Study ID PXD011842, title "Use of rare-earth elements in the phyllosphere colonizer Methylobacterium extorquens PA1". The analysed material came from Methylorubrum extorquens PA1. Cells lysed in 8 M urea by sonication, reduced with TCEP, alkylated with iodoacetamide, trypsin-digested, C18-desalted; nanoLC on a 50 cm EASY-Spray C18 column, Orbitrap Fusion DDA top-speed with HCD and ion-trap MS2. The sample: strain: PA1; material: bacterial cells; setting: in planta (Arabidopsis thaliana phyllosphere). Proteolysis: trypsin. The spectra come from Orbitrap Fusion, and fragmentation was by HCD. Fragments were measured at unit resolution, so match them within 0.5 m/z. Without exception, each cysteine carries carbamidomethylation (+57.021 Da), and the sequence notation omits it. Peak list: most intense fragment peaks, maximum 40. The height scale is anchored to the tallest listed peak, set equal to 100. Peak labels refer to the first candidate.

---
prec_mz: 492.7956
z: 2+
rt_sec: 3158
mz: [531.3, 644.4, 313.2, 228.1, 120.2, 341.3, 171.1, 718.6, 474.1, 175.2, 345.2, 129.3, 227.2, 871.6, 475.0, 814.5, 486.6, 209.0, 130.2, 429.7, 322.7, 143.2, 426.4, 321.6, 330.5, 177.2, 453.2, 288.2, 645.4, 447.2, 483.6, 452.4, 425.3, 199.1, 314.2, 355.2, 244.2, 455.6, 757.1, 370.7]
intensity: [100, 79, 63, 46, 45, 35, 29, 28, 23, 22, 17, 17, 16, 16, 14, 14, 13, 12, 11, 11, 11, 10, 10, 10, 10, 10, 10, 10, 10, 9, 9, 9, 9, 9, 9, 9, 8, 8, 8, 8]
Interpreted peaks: y1 +R (175.2), y3 +VA (345.2), y5 +GE (531.3), y6 +I (644.4), y6^2 (322.7), y8 +GL (814.5), y9 +G (871.6), b2 +LG (171.1), b3 +G (228.1), b4 +L (341.3), a2 (143.2), a4 (313.2), a5 (426.4), y6 iso1 (645.4)
Putative IDs: {"LGGLIGEVAR": 0.99}
Modified residues: none
Theoretical neutral mass: 983.5764 Da
Precursor mass error: +0.3 ppm
Share of listed intensity explained: 58%
Backbone bonds with an ion: 7 of 9
Measured neutral mass: 983.577 Da